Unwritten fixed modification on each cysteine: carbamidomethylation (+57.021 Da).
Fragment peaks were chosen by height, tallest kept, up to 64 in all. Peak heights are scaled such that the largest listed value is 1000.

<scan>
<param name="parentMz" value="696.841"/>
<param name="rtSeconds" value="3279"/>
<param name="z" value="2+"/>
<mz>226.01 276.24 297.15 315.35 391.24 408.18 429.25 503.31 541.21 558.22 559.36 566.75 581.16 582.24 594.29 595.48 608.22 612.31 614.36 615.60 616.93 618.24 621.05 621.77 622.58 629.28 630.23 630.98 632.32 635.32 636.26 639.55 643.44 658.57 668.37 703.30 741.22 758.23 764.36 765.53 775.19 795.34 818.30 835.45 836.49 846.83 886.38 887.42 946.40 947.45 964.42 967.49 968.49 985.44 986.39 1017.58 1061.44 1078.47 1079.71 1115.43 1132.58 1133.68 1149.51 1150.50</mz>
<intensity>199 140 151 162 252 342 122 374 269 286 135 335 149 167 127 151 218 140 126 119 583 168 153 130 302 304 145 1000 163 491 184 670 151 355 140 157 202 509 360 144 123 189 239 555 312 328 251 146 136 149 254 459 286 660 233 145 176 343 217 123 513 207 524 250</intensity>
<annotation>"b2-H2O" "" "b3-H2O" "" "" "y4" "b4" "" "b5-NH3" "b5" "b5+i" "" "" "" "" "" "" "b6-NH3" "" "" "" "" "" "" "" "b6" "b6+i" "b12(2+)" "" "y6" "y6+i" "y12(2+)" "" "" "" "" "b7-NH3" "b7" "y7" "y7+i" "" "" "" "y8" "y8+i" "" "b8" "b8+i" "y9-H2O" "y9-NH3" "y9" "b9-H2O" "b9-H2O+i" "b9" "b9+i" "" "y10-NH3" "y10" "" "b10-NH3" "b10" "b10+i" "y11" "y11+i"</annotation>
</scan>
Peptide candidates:
* DKANEAEKVFGAN (confidence 0.99)
PTMs: none; Formula: C59H93N17O22; Calculated mass: 1391.6681 Da; Explained intensity: 66%; Bond coverage: 11 of 12; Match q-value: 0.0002; Source protein: Sulfate adenylyltransferase (sua1, P78937)

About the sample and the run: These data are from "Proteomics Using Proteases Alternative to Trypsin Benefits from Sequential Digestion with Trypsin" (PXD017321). Organism: Schizosaccharomyces pombe OY26. Sample details: strain: oy26; material: whole cell lysate; extract: in-gel digest with AspN. Digestion protease: Asp-N. Mass spectrometer LTQ Orbitrap Elite, fragmentation CID. Fragment masses are of low resolution, good to about 0.5 m/z.